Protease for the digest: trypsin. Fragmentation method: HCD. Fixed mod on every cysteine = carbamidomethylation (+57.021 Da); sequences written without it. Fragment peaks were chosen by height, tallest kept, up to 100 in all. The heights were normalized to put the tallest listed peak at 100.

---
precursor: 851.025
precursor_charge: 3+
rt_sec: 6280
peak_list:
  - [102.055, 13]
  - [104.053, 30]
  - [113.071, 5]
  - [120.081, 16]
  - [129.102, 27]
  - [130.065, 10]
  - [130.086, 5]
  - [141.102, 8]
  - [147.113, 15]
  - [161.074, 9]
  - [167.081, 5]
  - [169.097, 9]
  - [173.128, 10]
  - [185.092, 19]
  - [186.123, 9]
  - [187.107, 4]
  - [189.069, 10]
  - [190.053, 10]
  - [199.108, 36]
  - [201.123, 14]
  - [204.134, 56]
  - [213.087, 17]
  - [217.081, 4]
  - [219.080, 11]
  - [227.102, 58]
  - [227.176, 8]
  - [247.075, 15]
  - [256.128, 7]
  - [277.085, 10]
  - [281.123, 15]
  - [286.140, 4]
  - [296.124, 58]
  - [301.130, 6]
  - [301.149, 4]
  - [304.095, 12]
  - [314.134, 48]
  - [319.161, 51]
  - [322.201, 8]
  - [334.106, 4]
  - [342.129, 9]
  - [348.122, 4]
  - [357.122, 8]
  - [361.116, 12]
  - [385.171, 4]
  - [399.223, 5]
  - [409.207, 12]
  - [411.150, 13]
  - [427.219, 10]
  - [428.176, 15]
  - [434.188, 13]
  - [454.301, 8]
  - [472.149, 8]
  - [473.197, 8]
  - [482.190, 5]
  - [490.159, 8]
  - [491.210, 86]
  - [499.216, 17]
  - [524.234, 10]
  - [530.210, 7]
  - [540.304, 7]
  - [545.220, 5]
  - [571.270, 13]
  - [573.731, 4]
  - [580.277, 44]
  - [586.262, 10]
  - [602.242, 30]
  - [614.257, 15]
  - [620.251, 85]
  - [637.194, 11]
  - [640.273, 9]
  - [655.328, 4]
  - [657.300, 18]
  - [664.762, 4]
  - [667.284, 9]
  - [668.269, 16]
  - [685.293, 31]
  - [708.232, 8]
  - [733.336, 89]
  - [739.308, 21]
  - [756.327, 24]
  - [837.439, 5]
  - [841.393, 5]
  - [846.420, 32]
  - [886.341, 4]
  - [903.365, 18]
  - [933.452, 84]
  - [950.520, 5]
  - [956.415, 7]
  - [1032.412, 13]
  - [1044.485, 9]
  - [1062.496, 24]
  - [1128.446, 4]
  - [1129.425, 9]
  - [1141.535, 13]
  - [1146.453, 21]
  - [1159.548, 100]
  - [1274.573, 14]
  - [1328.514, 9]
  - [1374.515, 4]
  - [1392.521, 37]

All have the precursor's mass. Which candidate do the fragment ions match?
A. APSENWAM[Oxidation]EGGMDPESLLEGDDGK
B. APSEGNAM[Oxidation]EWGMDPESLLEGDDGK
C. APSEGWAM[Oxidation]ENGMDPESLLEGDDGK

APSENWAM[Oxidation]EGGMDPESLLEGDDGK, listed as A.

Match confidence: secure
Ions assigned: 1159.55: y11; 733.34: y7; 491.21: y5; 620.25: y6; 933.45: y9; 227.10: PE internal; 296.12: PSE-H2O internal; 204.13: y2; 319.16: y3; 314.13: PSE internal; 580.28: y11(2+); 1392.52: b13; 199.11: PE-CO internal; 846.42: y8; 685.29: b6; 104.05: imm. M; 602.24: y6-H2O; 129.10: y1-H2O; 756.33: b7; 1062.50: y10; 1146.45: b11; 739.31: b7-NH3; 185.09: PS internal; 903.37: b8; 657.30: a6; 499.22: b5; 213.09: DP internal; 668.27: b6-NH3; 147.11: y1; 247.08: MD internal; 428.18: PSEN internal; 614.26: PSENW internal; 1274.57: y12; 201.12: SL internal; 434.19: y4; 1141.54: y11-H2O; 1032.41: b9; 571.27: y11-H2O(2+); 102.06: imm. E; 361.12: GGMD internal; 304.10: GMD internal; 219.08: AM[Oxidation] internal; 427.22: PESL internal; 173.13: SL-CO internal; 189.07: GM internal; 277.09: M[Oxidation]E internal; 186.12: y2-H2O; 342.13: DPE internal; 161.07: GM-CO internal; 1044.49: y10-H2O; 1129.43: b11-NH3; 1328.51: b13-CH4SO; 667.28: b6-H2O; 169.10: b2; 141.10: a2; 473.20: y5-H2O; 227.18: LL internal; 256.13: b3; 540.30: PESLL internal; 301.13: NW internal; 167.08: PS-H2O internal; 482.19: b5-NH3; 130.09: y1-NH3; 187.11: y2-NH3; 1128.45: b11-H2O; 334.11: M[Oxidation]EG internal; 1374.52: b13-H2O; 217.08: SE internal; 348.12: AM[Oxidation]E internal; 301.15: y3-H2O; 385.17: b4; 886.34: b8-NH3